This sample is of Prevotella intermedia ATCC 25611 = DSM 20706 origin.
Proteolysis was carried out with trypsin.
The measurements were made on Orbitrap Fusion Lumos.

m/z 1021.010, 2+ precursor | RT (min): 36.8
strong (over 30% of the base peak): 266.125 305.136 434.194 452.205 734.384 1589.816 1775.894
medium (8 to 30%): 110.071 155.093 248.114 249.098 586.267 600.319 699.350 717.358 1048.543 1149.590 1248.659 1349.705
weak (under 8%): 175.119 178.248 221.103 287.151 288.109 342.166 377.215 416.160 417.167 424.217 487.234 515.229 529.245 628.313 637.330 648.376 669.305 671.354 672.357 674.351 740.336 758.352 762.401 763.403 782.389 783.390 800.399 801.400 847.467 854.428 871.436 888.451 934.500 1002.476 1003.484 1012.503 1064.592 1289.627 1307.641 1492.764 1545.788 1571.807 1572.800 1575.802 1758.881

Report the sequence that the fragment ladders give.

Precursor m/z 1021.010, charge 2+, neutral mass 2040.005 Da.

Stepping through the y ions from the C-terminus, beginning from water plus a proton (19.018):
y1 175.119: +156.101 = R
y3 377.215: +202.096 = a gap (could be A + M, or T + T, in either order)
y5 637.330: +260.115 = a gap (could be L/I + M(+15.99), or P + Y, in either order)
y6 734.384: +97.054 = P
y7 847.467: +113.083 = L/I
y8 934.500: +87.033 = S
y9 1048.543: +114.043 = N
y10 1149.590: +101.047 = T
y11 1248.659: +99.069 = V
y12 1349.705: +101.046 = T
y13 1492.764: +143.059 = E(+14.02)
y14 1589.816: +97.052 = P
y15 1775.894: +186.078 = W
Last y ion to MH+: 265.12 = a gap (could be H + Q, in either order)

With a proton (1.007) as the starting point, the b ladder from the N-terminus reads:
b2 266.125: +265.118 = a gap (could be H + Q, in either order)
b3 452.205: +186.080 = W
b ion 1307.641: +855.436 = unidentified residues

What the steps support is <gap 265.118>WPE[+14.0157]TVTNSLP<gap 260.115><gap 202.096>R; they leave the rest open. Leu and Ile weigh the same, so both are written L.

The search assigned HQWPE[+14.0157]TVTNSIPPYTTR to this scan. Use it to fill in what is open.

- HQ: calculated 265.117, observed 265.118
- PY: calculated 260.116, observed 260.115
- TT: calculated 202.095, observed 202.096
Calculated mass 2040.006 Da; observed 2040.005 Da.

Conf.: good, 90%
Identified fragments: 110.07 = immonium H, 175.12 = y_1, 248.11 = b_2-H2O, 249.10 = b_2-NH3, 266.13 = b_2, 342.17 = internal-PE[+14.0157]T, 377.22 = y_3, 434.19 = b_3-H2O, 452.21 = b_3, 637.33 = y_5, 717.36 = y_6-NH3, 734.38 = y_6, 847.47 = y_7, 888.45 = y_15^2, 934.50 = y_8, 1012.50 = prec-NH3^2, 1048.54 = y_9, 1149.59 = y_10, 1248.66 = y_11, 1289.63 = b_11-H2O, 1307.64 = b_11, 1349.71 = y_12, 1492.76 = y_13, 1571.81 = y_14-H2O, 1572.80 = y_14-NH3, 1589.82 = y_14, 1758.88 = y_15-NH3, 1775.89 = y_15